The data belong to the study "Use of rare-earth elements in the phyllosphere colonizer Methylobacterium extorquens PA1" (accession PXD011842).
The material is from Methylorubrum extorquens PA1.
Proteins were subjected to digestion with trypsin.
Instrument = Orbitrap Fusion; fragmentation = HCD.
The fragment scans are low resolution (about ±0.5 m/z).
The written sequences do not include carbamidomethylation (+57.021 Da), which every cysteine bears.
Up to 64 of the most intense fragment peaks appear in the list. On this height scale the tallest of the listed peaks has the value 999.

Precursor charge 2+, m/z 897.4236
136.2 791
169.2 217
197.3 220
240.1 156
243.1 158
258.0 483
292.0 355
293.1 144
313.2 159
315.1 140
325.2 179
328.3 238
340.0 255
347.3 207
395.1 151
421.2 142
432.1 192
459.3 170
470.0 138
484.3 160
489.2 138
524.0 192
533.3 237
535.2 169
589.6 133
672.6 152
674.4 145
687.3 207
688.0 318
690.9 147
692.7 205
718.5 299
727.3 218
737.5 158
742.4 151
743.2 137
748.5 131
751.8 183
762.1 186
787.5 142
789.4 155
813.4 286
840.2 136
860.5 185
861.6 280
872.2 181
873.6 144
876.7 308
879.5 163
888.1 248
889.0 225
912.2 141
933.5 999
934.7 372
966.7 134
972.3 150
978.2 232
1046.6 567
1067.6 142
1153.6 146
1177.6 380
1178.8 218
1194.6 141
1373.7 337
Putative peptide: AGYEPVMLGSDLEGEAR (secure)
Formula: C76H120N20O28S; Precursor mass error: +1.4 ppm; Cleavages seen: 7 of 16; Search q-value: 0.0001; Neutral mass: 1792.833 Da
Ions assigned: immonium Y 136.2, b4 421.2, y10++ 524.0, y11++ 589.6, y6 674.4, y13++ 687.3, b7 748.5, y7 789.4, b8 861.6, y8 876.7, y9 933.5, y9 isotope 934.7, y10 1046.6, y11 1177.6, y11 isotope 1178.8, y13 1373.7